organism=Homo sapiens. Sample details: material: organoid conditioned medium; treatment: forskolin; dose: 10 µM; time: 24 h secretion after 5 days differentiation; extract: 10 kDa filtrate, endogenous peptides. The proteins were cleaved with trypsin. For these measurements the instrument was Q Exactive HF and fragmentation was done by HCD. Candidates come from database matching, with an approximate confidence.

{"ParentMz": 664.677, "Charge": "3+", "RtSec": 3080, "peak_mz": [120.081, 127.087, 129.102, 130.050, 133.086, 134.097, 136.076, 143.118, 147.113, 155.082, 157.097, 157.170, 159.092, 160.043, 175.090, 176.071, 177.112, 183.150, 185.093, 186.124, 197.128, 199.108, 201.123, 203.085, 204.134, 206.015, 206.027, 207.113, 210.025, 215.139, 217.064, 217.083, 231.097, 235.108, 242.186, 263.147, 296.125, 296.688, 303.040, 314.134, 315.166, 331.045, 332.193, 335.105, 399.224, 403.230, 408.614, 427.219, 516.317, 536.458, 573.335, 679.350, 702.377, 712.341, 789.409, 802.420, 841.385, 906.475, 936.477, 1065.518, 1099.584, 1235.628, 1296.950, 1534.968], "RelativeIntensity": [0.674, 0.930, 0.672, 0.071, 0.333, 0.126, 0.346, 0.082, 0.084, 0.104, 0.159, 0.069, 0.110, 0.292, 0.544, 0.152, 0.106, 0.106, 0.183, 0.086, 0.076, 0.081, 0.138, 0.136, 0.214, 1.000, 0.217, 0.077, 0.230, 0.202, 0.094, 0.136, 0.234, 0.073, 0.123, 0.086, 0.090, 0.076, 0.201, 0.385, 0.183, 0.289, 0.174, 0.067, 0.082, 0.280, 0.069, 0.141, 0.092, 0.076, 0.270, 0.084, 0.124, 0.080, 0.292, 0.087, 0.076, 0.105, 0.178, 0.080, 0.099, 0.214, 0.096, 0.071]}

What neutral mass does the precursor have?
Computed: 1991.009 Da. Method: (m/z − 1.00728) × 3.

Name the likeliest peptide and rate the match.
1. AMPSEIKGLEFSEGLAQGK: 99%

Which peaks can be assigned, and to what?
147.113 is y1, 204.134 is y2, 332.193 is y3, 403.230 is y4, 516.317 is y5, 573.335 is y6, 702.377 is y7, 789.409 is y8, 936.477 is y9, 1065.518 is y10, 1235.628 is y12, 203.085 is b2, 129.102 is y1-H2O, 186.124 is y2-H2O, 315.166 is y3-NH3, 175.090 is a2, 296.125 is internal-PSE-H2O, 314.134 is internal-PSE, 427.219 is internal-PSEI, 120.081 is immonium F

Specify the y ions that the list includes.
y1, y2, y3, y4, y5, y6, y7, y8, y9, y10 and y12.

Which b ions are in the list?
b2.

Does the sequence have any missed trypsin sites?
1 skipped, after K7.

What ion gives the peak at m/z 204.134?
That's y2 at m/z 204.134, in other words the last 2 residues (GK), charge 1+.